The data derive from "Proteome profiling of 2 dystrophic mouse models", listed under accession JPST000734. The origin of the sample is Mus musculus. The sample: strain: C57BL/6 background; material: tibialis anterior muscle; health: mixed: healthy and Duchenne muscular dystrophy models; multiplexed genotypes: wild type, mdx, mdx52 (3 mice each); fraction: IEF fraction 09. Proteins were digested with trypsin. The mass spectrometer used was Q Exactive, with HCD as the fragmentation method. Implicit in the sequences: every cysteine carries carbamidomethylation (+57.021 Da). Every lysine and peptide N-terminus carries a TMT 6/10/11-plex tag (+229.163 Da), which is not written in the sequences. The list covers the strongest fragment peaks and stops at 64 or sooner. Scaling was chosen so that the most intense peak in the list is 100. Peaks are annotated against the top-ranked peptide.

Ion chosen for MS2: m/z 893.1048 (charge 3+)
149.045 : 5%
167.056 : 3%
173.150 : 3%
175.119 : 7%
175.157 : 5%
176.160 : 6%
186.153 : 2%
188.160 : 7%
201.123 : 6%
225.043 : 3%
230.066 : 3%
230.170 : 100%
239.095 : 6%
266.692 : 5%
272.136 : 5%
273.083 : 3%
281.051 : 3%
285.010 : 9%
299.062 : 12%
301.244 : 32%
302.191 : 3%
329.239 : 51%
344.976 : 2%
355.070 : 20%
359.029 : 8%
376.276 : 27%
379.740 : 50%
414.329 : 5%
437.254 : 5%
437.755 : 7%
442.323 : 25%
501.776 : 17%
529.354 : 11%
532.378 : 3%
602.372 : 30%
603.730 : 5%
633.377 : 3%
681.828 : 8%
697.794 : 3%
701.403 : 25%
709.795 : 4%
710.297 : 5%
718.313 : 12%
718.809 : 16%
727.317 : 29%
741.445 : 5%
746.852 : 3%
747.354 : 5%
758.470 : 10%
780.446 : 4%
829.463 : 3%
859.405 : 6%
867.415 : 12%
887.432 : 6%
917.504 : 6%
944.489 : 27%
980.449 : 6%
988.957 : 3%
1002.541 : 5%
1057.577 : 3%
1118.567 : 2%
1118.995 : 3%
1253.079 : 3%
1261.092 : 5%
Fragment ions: 376.276 is y1 +K; 602.372 is y3 +PE; 758.470 is y4 +R; 379.740 is y4^2+; 437.254 is y5^2+ +D; 1002.541 is y6 +E; 501.776 is y6^2+; 681.828 is y9^2+ +NMD; 867.415 is y12^2+ +LEE; 988.957 is y14^2+ +QD; 329.239 is b1 +V; 442.323 is b2 +I; 529.354 is b3 +S; 701.403 is b5 +GD; 829.463 is b6 +Q; 944.489 is b7 +D; 1057.577 is b8 +L; 741.445 is y4-17; 980.449 is y14-17^2+; 301.244 is a1; 414.329 is a2; 887.432 is p-17^3+; 201.123 is int. IS; 272.136 is int. DR; 230.170 is intact tag
Best match: VISGDQDLEENMDEDRPEK
Confidence: 99%
Modifications: only the fixed ones
Monoisotopic mass: 2676.2954 Da
Precursor mass error: -1.1 ppm
Share of listed intensity explained: 67%
Bonds covered: 13 of 18
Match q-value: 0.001
Observed mass: 2676.293 Da